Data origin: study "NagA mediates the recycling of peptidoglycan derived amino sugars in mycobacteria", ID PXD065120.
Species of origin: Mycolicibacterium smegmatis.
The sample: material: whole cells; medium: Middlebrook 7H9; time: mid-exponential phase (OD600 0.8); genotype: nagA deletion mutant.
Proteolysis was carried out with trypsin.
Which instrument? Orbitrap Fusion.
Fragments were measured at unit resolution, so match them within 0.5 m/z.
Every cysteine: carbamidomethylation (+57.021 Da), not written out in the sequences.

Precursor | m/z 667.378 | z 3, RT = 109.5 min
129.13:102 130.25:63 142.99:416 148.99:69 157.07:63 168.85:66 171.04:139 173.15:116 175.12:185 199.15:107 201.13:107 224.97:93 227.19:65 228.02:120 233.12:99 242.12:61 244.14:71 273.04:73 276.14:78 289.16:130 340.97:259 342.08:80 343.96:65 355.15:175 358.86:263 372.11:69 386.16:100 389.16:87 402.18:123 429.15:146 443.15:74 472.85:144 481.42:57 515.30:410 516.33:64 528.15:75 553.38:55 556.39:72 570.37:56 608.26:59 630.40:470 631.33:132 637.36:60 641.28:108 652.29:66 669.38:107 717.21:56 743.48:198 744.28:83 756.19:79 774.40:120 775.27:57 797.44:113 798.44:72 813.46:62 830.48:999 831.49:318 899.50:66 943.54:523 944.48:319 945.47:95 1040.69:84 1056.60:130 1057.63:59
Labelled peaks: 175.12 y1 | 289.16 y2 | 402.18 y3 | 515.30 y4 | 630.40 y5 | 743.48 y6 | 830.48 y7 | 943.54 y8 | 1056.60 y9 | 171.04 b2 | 228.02 b3 | 443.15 b5 | 556.39 b6 | 669.38 b7 | 797.44 b8 | 472.85 b9++ | 157.07 y1-H2O | 813.46 y7-NH3 | 652.29 b7-NH3 | 142.99 a2 | 516.33 y4 iso1 | 631.33 y5 iso1 | 798.44 b8 iso1 | 831.49 y7 iso1
Proposed sequence: AVGTNLLQM(+15.99)ILSIDLLNR - 99%
Modifications: oxidation on M9
Chemical formula: C87H154N24O27S
Calculated mass: 1999.1136 Da
Cleavages seen: 15 of 17
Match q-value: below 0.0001
Protein: Acyl-AMP synthetase (MSMEI_3384, I7G1Y7)
Location: 215-232
Species: Mycolicibacterium smegmatis
Observed mass: 1999.112 Da
Stretches of unproven order: A1-V2, T4-N5